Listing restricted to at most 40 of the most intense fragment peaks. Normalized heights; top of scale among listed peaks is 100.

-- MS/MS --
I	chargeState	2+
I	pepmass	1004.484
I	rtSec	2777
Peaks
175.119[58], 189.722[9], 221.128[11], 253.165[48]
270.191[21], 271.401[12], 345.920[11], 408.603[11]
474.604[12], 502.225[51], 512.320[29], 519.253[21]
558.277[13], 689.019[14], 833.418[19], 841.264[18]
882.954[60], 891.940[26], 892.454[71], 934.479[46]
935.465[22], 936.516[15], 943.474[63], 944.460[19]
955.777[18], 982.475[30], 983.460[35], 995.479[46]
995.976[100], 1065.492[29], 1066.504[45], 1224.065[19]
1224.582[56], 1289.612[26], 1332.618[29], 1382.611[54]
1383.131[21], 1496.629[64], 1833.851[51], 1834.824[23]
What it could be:
  IRIENGMEMTNTVSQER (confidence 99%)
Modified residues: none
Elemental formula: C80H138N26O30S2
Calculated monoisotopic mass: 2006.9514 Da
Intensity explained: 51%
Fragment assignments: 175.12 y1 | 253.17 b2-NH3 | 270.19 b2 | 502.23 y4-NH3 | 512.32 b4 | 519.25 y4 | 833.42 y7 | 943.47 b8 | 995.48 parent-H2O++ | 995.98 parent-NH3++ | 1065.49 y9 | 1289.61 b11 | 1382.61 y12 | 1496.63 y13 | 1833.85 b16

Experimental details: Organism: Homo sapiens. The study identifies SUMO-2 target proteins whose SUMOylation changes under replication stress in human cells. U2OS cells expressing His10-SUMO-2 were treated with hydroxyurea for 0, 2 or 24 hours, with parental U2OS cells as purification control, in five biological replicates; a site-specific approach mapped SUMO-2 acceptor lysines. Peptides were generated by digestion with trypsin. Fragmentation was done with HCD.